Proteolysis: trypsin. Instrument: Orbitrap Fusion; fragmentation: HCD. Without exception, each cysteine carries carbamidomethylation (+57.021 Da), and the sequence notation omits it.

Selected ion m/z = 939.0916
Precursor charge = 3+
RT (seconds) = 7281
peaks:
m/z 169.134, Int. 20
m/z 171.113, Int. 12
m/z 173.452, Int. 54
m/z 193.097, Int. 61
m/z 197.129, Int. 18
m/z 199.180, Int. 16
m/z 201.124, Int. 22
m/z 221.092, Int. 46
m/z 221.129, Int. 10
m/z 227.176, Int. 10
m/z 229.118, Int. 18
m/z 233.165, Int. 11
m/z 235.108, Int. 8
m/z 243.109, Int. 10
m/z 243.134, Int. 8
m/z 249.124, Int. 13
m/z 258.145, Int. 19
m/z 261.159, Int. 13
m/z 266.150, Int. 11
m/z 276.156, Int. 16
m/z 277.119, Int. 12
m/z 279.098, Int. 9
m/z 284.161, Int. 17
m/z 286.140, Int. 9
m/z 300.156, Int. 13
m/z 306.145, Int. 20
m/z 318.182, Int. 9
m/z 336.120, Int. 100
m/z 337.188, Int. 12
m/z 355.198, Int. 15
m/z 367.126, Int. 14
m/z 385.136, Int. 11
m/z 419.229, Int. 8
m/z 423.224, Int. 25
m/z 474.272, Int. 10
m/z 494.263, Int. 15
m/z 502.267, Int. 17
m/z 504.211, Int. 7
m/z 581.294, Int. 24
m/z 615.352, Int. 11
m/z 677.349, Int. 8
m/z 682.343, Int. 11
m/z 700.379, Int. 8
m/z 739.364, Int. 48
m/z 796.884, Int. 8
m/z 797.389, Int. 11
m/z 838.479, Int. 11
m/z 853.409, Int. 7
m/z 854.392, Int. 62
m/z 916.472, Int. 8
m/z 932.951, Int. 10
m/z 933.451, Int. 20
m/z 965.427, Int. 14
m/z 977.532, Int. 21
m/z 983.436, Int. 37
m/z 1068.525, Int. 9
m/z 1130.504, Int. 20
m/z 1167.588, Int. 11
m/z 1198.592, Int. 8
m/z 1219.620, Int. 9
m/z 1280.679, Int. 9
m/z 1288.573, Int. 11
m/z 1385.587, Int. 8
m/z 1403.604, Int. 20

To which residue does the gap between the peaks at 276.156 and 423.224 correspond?
Peak-to-peak difference 147.068; matches phenylalanine (F), residue mass 147.068.

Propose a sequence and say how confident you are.
GYDLPVSAFLGYEDGTFEN[Deamidated]GTSAFEK 0.99

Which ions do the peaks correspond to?
- int(PV-CO), 169.134
- int(LG), 171.113
- a2, 193.097
- int(PV), 197.129
- int(DL-CO), 201.124
- b2, 221.092
- int(TF-CO), 221.129
- int(DL), 229.118
- int(FL-CO), 233.165
- int(TF), 249.124
- y2-H2O, 258.145
- int(FL), 261.159
- int(PVS-H2O), 266.150
- y2, 276.156
- int(FE), 277.119
- int(YD), 279.098
- int(PVS), 284.161
- int(SAF), 306.145
- int(FLG), 318.182
- b3, 336.120
- int(PVSA), 355.198
- int(SAFL), 419.229
- y3, 423.224
- y4, 494.263
- int(PVSAF), 502.267
- y5, 581.294
- int(PVSAFL), 615.352
- y6, 682.343
- y7, 739.364
- y8, 854.392
- y9-H2O, 965.427
- y9, 983.436
- y10, 1130.504
- y12, 1288.573
- y13-H2O, 1385.587
- y13, 1403.604

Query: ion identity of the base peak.
The peak at m/z 336.120 belongs to b3, i.e. the first 3 residues (GYD), charge 1+.

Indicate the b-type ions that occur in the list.
b2 and b3.